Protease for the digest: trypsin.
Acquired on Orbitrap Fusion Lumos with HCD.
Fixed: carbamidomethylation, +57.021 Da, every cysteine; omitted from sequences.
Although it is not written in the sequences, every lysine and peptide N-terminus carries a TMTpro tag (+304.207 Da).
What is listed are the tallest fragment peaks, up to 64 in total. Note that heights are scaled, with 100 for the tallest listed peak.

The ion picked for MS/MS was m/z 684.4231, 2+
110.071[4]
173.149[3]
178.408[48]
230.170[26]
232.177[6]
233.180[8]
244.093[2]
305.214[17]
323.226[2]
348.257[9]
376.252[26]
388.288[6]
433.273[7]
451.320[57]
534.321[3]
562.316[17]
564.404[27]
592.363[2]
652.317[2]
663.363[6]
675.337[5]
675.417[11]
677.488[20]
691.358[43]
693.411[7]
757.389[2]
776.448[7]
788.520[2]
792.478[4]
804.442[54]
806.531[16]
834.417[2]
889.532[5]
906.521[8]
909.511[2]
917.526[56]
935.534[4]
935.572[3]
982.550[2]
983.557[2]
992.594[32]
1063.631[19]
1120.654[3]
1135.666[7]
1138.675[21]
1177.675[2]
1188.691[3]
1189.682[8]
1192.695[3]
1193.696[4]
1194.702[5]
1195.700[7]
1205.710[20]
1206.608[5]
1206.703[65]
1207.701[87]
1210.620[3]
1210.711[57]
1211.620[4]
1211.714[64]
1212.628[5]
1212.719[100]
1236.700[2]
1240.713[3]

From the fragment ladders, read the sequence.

Charge 2+ and m/z 684.4231 put the neutral mass of the precursor at 1366.832 Da.

y ions in order from the C-terminus, measured from water plus a proton (19.018):
y1 451.320: +432.302 = K(+304.21)
y2 564.404: +113.084 = L/I
y3 677.488: +113.084 = L/I
y4 806.531: +129.043 = E
y5 935.572: +129.041 = E
y6 992.594: +57.022 = G
Step from the last y ion to MH+: 375.24 = A with the terminal +304.21

From the N-terminus, the b series, with one proton (1.007) as its origin:
b1 376.252: +375.245 = A with the terminal +304.21
b2 433.273: +57.021 = G
b3 562.316: +129.043 = E
b4 691.358: +129.042 = E
b5 804.442: +113.084 = L/I
b6 917.526: +113.084 = L/I
MH+ less water exceeds the last b ion by 432.30, corresponding to K(+304.21)

For the matched peptide, AGEELLK, the calculated mass is 1366.832 Da. The masses do not tell L from I, so that choice is not read from the ladders.

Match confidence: firm
Fragment matches: 451.320 -> y1, 564.404 -> y2, 677.488 -> y3, 806.531 -> y4, 935.572 -> y5, 992.594 -> y6, 376.252 -> b1, 433.273 -> b2, 562.316 -> b3, 691.358 -> b4, 804.442 -> b5, 917.526 -> b6, 788.520 -> y4-H2O, 348.257 -> a1, 534.321 -> a3, 663.363 -> a4, 776.448 -> a5, 889.532 -> a6, 675.417 -> prec-H2O(2+), 305.214 -> cleaved tag